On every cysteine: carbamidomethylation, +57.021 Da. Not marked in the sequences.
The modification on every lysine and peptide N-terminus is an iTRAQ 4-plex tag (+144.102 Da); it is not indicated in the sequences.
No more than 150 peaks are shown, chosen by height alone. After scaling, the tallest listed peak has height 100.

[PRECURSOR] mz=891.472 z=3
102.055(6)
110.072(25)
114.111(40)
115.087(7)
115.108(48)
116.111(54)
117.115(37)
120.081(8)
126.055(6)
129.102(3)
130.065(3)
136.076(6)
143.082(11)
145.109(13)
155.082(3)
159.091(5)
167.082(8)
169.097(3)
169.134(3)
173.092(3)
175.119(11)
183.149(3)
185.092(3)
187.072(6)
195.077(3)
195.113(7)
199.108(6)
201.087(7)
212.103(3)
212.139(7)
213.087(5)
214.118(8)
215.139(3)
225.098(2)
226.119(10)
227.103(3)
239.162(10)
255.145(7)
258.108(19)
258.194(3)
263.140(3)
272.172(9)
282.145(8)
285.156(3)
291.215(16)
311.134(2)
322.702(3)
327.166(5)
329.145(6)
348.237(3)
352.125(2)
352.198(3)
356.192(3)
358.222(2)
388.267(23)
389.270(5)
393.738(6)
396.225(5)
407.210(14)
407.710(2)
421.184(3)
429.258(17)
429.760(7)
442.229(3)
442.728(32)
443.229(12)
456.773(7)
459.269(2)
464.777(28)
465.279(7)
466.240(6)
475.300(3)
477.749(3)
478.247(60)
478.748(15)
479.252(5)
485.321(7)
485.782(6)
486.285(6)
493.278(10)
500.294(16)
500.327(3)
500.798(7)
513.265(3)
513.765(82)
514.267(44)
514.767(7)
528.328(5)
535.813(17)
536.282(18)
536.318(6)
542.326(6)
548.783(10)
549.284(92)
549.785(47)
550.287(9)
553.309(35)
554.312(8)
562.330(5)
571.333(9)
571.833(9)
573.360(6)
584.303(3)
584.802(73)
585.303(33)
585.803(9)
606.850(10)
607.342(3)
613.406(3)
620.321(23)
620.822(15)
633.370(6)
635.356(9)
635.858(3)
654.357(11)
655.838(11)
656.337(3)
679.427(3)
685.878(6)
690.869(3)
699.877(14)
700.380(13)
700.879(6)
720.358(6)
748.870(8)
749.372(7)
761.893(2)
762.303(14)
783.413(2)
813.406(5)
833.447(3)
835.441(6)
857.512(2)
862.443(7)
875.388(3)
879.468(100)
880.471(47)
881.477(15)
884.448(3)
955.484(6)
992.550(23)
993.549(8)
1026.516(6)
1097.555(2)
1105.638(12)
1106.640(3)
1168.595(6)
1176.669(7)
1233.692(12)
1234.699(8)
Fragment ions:
mz,ion
175.12,y1 +R
272.17,y2 +P
553.31,y5 +PPS
654.36,y6 +T
879.47,y8 +PQ
992.55,y9 +L
1105.64,y10 +L
1176.67,y11 +A
1233.69,y12 +G
584.30,b2 +KS[Phospho]
813.41,b5 +SAA
407.21,b5^2+
884.45,b6 +A
442.73,b6^2+
955.48,b7 +A
478.25,b7^2+
1026.52,b8 +A
513.77,b8^2+
1097.56,b9 +A
549.28,b9^2+
1168.60,b10 +A
584.80,b10^2+
620.32,b11^2+ +A
655.84,b12^2+ +A
720.36,b13^2+ +E
748.87,b14^2+ +G
255.15,y2-NH3
536.28,y5-NH3
862.44,y8-NH3
573.36,b3-H3PO4
327.17,b3-H2O^2+
322.70,b4-H3PO4^2+
358.22,b5-H3PO4^2+
393.74,b6-H3PO4^2+
857.51,b7-H3PO4
429.26,b7-H3PO4^2+
464.78,b8-H3PO4^2+
500.29,b9-H3PO4^2+
535.81,b10-H3PO4^2+
571.33,b11-H3PO4^2+
606.85,b12-H3PO4^2+
699.88,b14-H3PO4^2+
115.09,AA-CO internal
143.08,AA internal
167.08,PS-H2O internal
173.09,AE-CO internal
185.09,PS internal
187.07,EG internal
195.11,PP internal
199.11,TP internal
201.09,AE internal
214.12,AAA internal
226.12,PQ internal
258.11,AEG internal
282.15,PPS internal
285.16,AAAA internal
329.15,AAEG internal
102.06,imm(E)
145.11,intact tag
114.11,reporter ion
115.11,reporter ion
116.11,reporter ion
117.12,reporter ion
407.71,b5^2+ 13C
429.76,b7-H3PO4^2+ 13C
443.23,b6^2+ 13C
465.28,b8-H3PO4^2+ 13C
478.75,b7^2+ 13C
479.25,b7^2+ 13C2
500.80,b9-H3PO4^2+ 13C
514.27,b8^2+ 13C
514.77,b8^2+ 13C2
536.32,b10-H3PO4^2+ 13C
549.79,b9^2+ 13C
550.29,b9^2+ 13C2
554.31,y5 13C
571.83,b11-H3PO4^2+ 13C
585.30,b10^2+ 13C
585.80,b10^2+ 13C2
620.82,b11^2+ 13C
656.34,b12^2+ 13C
700.38,b14-H3PO4^2+ 13C
700.88,b14-H3PO4^2+ 13C2
749.37,b14^2+ 13C
880.47,y8 13C
881.48,y8 13C2
993.55,y9 13C
1106.64,y10 13C
1234.70,y12 13C
Ranked matches:
#1 KS[Phospho]SAAAAAAAAAEGALLPQTPPSPR - 60%
#2 KSS[Phospho]AAAAAAAAAEGALLPQTPPSPR - 35%
Same sequence; the site is what is uncertain.
Protein: Ras-specific guanine nucleotide-releasing factor RalGPS2 (Ralgps2, Q9ERD6) | Residues: 314-338 | Organism: Mus musculus | Precursor neutral mass: 2671.394 Da

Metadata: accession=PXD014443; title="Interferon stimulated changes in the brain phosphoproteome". Source species: Mus musculus. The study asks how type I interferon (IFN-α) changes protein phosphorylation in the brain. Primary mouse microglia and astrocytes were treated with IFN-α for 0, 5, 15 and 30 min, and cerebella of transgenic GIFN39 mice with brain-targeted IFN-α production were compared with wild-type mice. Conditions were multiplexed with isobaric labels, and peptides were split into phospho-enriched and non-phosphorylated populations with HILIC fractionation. Experimental condition: material: primary astrocytes; extract: singly phosphorylated peptides; fraction: 2. The protease used was trypsin. For these measurements the instrument was Q Exactive.